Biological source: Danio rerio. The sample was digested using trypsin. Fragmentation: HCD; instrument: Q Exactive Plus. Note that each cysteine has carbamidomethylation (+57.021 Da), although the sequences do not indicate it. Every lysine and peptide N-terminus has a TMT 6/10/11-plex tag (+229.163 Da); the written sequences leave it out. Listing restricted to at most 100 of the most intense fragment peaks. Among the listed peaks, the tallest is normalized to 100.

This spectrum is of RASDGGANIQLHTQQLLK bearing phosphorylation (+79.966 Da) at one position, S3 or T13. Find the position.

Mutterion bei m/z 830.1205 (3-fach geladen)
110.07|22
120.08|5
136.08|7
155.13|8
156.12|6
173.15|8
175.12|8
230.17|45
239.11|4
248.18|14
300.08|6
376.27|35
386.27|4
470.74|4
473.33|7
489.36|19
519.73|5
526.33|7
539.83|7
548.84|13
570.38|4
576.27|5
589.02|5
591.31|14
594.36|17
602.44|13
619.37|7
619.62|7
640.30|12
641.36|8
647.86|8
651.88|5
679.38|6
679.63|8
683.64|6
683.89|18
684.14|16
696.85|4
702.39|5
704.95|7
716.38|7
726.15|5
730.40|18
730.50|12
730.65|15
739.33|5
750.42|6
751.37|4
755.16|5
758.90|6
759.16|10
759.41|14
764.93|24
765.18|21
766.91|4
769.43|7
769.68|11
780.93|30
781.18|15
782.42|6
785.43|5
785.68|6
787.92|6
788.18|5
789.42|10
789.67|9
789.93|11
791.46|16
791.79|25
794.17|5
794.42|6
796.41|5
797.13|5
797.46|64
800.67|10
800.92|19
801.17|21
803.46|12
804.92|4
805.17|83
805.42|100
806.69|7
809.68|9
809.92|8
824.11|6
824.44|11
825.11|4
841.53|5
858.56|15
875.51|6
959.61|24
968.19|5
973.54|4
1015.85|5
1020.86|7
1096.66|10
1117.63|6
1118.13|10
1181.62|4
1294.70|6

The assignment to S3 agrees with y7 2+ at 548.84, b10 2+ at 640.30 and y6 at 959.61, while the assignment to T13 does not. S3 is the site: RAS(+79.97)DGGANIQLHTQQLLK.

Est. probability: 0.99
Annotation:
376.27 y1 +K
489.36 y2 +L
602.44 y3 +L
730.50 y4 +Q
858.56 y5 +Q
959.61 y6 +T
1096.66 y7 +H
548.84 y7 2+
875.51 y14 2+
386.27 b1 +R
739.33 b4 +AS(+79.97)D
519.73 b8 2+
576.27 b9 2+ +I
640.30 b10 2+ +Q
696.85 b11 2+ +L
841.53 y5-NH3
539.83 y7-H2O 2+
526.33 b3-H3PO4
641.36 b4-H3PO4
470.74 b8-H3PO4 2+
1181.62 b10-H3PO4
591.31 b10-H3PO4 2+
1294.70 b11-H3PO4
647.86 b11-H3PO4 2+
716.38 b12-H3PO4 2+
766.91 b13-H3PO4 2+
797.46 prec-H3PO4 3+
824.11 prec-H2O 3+
824.44 prec-NH3 3+
110.07 H immonium
230.17 whole tag